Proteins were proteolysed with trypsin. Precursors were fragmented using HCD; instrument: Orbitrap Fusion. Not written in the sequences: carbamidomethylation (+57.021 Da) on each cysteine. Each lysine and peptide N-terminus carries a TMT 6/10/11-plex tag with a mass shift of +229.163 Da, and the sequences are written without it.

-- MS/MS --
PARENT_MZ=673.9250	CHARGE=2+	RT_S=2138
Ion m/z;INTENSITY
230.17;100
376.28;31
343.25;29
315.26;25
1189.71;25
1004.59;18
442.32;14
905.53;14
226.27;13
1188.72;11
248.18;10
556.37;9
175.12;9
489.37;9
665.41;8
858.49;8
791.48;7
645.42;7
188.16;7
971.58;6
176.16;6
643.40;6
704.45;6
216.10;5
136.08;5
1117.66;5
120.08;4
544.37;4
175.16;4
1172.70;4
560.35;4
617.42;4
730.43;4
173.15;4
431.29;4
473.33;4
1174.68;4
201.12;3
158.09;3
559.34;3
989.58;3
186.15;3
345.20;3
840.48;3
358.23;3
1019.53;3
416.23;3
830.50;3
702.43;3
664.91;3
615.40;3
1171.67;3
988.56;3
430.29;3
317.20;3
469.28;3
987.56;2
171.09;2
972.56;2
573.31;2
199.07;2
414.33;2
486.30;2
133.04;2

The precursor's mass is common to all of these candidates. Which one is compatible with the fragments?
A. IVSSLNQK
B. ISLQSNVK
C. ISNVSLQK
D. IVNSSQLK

D
Matched b and y ions stand at 6 for A, 5 for B, 9 for C and 14 for D.

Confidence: 99%
Peak labels: 216.10 -> int. SQ, 230.17 -> whole tag, 315.26 -> a1, 343.25 -> b1, 376.28 -> y1, 414.33 -> a2, 442.32 -> b2, 489.37 -> y2, 556.37 -> b3, 615.40 -> a4, 617.42 -> y3, 643.40 -> b4, 664.91 -> precursor-H2O++, 665.41 -> precursor-NH3++, 704.45 -> y4, 730.43 -> b5, 791.48 -> y5, 840.48 -> b6-H2O, 858.49 -> b6, 905.53 -> y6, 971.58 -> b7, 987.56 -> y7-NH3, 988.56 -> y7-NH3 isotope, 1004.59 -> y7